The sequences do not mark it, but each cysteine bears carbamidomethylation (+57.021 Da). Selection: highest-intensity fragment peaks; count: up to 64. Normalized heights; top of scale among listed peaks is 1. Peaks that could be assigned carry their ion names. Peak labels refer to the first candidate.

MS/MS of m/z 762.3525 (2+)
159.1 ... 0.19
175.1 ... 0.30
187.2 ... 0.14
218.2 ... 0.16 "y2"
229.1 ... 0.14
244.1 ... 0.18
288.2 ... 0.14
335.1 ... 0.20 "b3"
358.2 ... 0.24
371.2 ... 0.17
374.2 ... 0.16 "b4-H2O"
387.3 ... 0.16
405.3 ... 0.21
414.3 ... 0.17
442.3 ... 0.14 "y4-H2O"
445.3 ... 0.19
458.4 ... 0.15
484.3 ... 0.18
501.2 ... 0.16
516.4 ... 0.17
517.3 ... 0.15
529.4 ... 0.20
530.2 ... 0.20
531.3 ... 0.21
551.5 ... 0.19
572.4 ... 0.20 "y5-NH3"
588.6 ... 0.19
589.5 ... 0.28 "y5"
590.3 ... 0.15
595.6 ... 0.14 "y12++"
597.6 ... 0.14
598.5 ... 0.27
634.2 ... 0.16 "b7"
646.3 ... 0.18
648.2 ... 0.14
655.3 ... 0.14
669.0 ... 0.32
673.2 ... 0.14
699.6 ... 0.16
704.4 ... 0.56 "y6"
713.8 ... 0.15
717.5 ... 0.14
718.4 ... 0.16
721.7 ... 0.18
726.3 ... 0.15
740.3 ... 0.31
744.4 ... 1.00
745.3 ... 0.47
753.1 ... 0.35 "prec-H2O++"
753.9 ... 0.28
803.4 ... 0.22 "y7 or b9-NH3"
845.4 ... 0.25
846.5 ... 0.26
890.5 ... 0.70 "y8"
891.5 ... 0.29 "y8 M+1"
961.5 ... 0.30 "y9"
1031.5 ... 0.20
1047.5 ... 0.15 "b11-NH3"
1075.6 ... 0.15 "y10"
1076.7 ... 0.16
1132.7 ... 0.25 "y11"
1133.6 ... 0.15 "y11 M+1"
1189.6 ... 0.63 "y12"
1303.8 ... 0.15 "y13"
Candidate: YGNGGNASVDEELAK
Reliability: 99%
Alternative assignments: nothing close
Chemical formula: C63H98N18O26
Theoretical neutral mass: 1522.6900 Da
Backbone bonds with an ion: 9 of 14
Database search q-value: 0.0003

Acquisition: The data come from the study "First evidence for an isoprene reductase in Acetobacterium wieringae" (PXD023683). Experimental condition: organism: enrichment culture (Acetobacterium wieringae and Comamonas sp.); material: cells; medium: H2/bicarbonate minimal medium; treatment: isoprene; time: 10 days. Proteolysis: trypsin. These are HCD spectra acquired on Orbitrap Fusion Lumos. Fragment masses are of low resolution, good to about 0.5 m/z.